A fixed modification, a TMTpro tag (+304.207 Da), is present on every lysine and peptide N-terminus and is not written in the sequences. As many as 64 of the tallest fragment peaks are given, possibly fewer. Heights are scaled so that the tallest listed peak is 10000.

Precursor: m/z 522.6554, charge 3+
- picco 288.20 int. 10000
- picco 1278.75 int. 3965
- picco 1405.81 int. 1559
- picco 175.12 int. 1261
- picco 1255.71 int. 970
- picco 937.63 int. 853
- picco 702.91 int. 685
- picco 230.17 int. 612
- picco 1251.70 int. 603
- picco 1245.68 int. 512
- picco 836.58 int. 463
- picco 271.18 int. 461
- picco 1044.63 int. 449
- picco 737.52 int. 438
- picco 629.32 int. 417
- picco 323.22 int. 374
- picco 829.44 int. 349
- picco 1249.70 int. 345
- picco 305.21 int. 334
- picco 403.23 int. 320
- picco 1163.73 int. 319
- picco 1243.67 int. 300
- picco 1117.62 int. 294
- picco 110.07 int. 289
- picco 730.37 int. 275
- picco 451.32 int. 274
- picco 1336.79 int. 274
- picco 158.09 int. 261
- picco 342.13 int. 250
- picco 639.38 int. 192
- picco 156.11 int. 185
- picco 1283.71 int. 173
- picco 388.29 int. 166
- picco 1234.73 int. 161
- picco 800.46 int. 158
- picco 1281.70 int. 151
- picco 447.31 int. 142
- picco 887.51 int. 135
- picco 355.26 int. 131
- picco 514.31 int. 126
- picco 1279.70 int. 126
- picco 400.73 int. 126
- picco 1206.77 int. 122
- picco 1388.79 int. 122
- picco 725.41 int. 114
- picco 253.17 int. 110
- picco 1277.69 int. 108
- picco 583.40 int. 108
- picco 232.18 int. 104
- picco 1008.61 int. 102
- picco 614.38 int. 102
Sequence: KVTPEDLR (prob. 0.99)
Molecular formula: C57[13C]14H122N14[15N]4O20
Calculated monoisotopic mass: 1564.9434 Da
Share of listed intensity explained: 66%
Cleavages seen: 6 of 7
Protein match: Interleukin-1 receptor accessory protein (Il1rap, Q61730)
Organism: Mus musculus
Observed mass: 1564.944 Da
Labelled peaks:
- picco 288.20 int. 10000 [y2]
- picco 1278.75 int. 3965 [b6]
- picco 1405.81 int. 1559 [none]
- picco 175.12 int. 1261 [y1]
- picco 1255.71 int. 970 [none]
- picco 937.63 int. 853 [b3]
- picco 702.91 int. 685 [none]
- picco 230.17 int. 612 [none]
- picco 1251.70 int. 603 [none]
- picco 1245.68 int. 512 [none]
- picco 836.58 int. 463 [b2]
- picco 271.18 int. 461 [y2-NH3]
- picco 1044.63 int. 449 [none]
- picco 737.52 int. 438 [b1]
- picco 629.32 int. 417 [y5]
- picco 323.22 int. 374 [none]
- picco 829.44 int. 349 [y7]
- picco 1249.70 int. 345 [none]
- picco 305.21 int. 334 [intact tag]
- picco 403.23 int. 320 [y3]
- picco 1163.73 int. 319 [b5]
- picco 1243.67 int. 300 [none]
- picco 1117.62 int. 294 [none]
- picco 110.07 int. 289 [none]
- picco 730.37 int. 275 [y6]
- picco 451.32 int. 274 [none]
- picco 1336.79 int. 274 [none]
- picco 158.09 int. 261 [y1-NH3]
- picco 342.13 int. 250 [int. PED]
- picco 639.38 int. 192 [none]
- picco 156.11 int. 185 [none]
- picco 1283.71 int. 173 [none]
- picco 388.29 int. 166 [none]
- picco 1234.73 int. 161 [none]
- picco 800.46 int. 158 [none]
- picco 1281.70 int. 151 [none]
- picco 447.31 int. 142 [none]
- picco 887.51 int. 135 [none]
- picco 355.26 int. 131 [none]
- picco 514.31 int. 126 [none]
- picco 1279.70 int. 126 [none]
- picco 400.73 int. 126 [none]
- picco 1206.77 int. 122 [none]
- picco 1388.79 int. 122 [none]
- picco 725.41 int. 114 [none]
- picco 253.17 int. 110 [none]
- picco 1277.69 int. 108 [none]
- picco 583.40 int. 108 [none]
- picco 232.18 int. 104 [none]
- picco 1008.61 int. 102 [none]
- picco 614.38 int. 102 [none]

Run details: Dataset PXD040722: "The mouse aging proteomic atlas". Sample source (organism): Mus musculus. Experimental condition: strain: C57BL/6J; genotype: wild type; mixed in run: ages 6, 15, 24 and 30 months. Digestion: trypsin. MS used: Orbitrap Fusion Lumos.